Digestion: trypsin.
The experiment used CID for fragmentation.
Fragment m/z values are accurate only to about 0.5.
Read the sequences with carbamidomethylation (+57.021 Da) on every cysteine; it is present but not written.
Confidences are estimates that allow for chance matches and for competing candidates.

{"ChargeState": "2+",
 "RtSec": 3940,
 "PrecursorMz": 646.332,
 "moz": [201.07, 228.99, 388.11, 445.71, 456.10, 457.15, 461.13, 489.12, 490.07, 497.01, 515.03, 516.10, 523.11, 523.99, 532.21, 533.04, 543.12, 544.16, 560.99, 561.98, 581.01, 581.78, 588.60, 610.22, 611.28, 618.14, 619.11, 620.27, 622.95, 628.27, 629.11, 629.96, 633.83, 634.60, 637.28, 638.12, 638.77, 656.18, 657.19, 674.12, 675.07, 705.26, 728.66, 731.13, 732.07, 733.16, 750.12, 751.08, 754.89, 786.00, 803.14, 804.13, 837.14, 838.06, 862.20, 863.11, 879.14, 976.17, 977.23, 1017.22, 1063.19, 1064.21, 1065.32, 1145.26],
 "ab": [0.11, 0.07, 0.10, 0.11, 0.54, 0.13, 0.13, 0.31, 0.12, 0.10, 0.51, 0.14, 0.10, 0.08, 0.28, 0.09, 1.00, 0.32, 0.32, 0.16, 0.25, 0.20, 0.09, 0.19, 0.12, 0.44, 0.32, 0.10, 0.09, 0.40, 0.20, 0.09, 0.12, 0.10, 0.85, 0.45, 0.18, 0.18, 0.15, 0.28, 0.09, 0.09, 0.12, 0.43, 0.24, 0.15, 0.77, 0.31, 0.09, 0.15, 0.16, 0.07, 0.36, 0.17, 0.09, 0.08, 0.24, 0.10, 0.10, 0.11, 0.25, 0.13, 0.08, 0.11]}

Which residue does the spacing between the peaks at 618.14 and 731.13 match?
Taking the difference yields 112.99, in agreement with leucine or isoleucine (L/I), residue mass 113.08.

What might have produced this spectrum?
DLSNMIETLQK
Estimated confidence: 99%

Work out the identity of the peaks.
y(3) (388.11), y(4) (489.12), y(5) (618.14), y(6) (731.13), y(7) (862.20), y(8) (976.17), y(9)^2+ (532.21), y(10)^2+ (588.60), b(2) (228.99), b(5) (560.99), b(6) (674.12), b(7) (803.14), b(9) (1017.22), b(10) (1145.26), b(5)-H2O (543.12), b(6)-H2O (656.18), a(2) (201.07), precursor-H2O^2+ (637.28), y(4) iso1 (490.07), b(5)-H2O iso1 (544.16), b(5) iso1 (561.98), b(6) iso1 (675.07), y(6) iso1 (732.07), b(7) iso1 (804.13)

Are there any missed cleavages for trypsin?
No site was missed.

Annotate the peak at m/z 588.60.
It is y(10)^2+ at m/z 588.60: the last 10 residues (LSNMIETLQK), charge 2+.

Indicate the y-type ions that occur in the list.
y3, y4, y5, y6, y7, y8, y9 and y10.

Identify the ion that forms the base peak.
m/z 543.12, ion b(5)-H2O, the first 5 residues (DLSNM), charge 1+ after loss of water.